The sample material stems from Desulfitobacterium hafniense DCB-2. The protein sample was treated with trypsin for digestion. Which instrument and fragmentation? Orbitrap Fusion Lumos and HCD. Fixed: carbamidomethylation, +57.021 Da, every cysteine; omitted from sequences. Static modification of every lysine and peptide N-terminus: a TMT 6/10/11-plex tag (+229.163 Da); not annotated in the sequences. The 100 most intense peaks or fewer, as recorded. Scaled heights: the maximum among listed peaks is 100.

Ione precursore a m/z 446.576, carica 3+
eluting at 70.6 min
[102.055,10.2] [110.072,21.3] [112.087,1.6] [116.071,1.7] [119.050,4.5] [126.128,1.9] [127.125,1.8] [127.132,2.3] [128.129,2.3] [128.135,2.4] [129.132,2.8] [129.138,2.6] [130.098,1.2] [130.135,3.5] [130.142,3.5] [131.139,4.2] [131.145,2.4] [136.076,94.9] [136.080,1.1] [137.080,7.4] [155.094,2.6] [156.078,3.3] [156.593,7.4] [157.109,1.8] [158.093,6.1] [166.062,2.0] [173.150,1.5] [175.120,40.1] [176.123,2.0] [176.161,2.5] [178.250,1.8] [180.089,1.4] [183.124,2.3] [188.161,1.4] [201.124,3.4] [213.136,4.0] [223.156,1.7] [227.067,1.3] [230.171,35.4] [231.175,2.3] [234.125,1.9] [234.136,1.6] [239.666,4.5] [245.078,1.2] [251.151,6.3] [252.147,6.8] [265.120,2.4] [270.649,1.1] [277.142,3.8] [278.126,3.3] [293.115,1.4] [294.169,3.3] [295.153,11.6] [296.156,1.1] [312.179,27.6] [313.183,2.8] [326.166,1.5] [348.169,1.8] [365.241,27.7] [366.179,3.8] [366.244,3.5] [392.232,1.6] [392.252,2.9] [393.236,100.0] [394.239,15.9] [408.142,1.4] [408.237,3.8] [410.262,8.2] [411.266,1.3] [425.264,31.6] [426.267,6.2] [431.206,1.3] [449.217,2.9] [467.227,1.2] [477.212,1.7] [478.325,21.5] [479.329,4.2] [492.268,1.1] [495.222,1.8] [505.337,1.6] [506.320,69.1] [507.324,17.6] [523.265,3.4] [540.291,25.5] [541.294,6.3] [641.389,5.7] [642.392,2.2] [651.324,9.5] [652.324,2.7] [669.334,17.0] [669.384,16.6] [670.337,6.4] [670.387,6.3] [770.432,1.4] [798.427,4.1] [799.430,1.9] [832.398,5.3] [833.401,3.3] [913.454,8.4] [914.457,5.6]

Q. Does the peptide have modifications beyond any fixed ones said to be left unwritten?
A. No, nothing to report.

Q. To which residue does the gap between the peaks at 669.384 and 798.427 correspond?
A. Gap of 129.043 observed, consistent with residue mass 129.043 for glutamate (E).

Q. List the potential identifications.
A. YIYEDLHR, confident, 99%

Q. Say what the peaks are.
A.
175.120	y1
312.179	y2
156.593	y2²⁺
425.264	y3
213.136	y3²⁺
540.291	y4
270.649	y4²⁺
669.334	y5
832.398	y6
393.236	b1
506.320	b2
669.384	b3
798.427	b4
913.454	b5
157.109	y1-H2O
158.093	y1-NH3
294.169	y2-H2O
295.153	y2-NH3
408.237	y3-NH3
523.265	y4-NH3
651.324	y5-H2O
326.166	y5-H2O²⁺
365.241	a1
478.325	a2
641.389	a3
770.432	a4
223.156	internal LH-CO
227.067	internal ED-H2O
245.078	internal ED
251.151	internal LH
265.120	internal YE-CO
293.115	internal YE
366.179	internal DLH
408.142	internal YED
495.222	internal EDLH
102.055	imm E
110.072	imm H
112.087	imm R-NH3
136.076	imm Y
230.171	whole tag
126.128	reporter ion
127.125	reporter ion
127.132	reporter ion
128.129	reporter ion
128.135	reporter ion
129.132	reporter ion
129.138	reporter ion
130.135	reporter ion
130.142	reporter ion
131.139	reporter ion
131.145	reporter ion
137.080	imm Y isotope
176.123	y1 isotope
231.175	whole tag isotope
296.156	y2-NH3 isotope
313.183	y2 isotope
366.244	a1 isotope
394.239	b1 isotope
426.267	y3 isotope
479.329	a2 isotope
507.324	b2 isotope
541.294	y4 isotope
642.392	a3 isotope
652.324	y5-H2O isotope
670.337	y5 isotope
670.387	b3 isotope
799.430	b4 isotope
833.401	y6 isotope
914.457	b5 isotope

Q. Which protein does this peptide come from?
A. Homocitrate synthase (Dhaf_1522, B8FP49), residues 368 to 375.

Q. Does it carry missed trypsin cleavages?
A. No, none.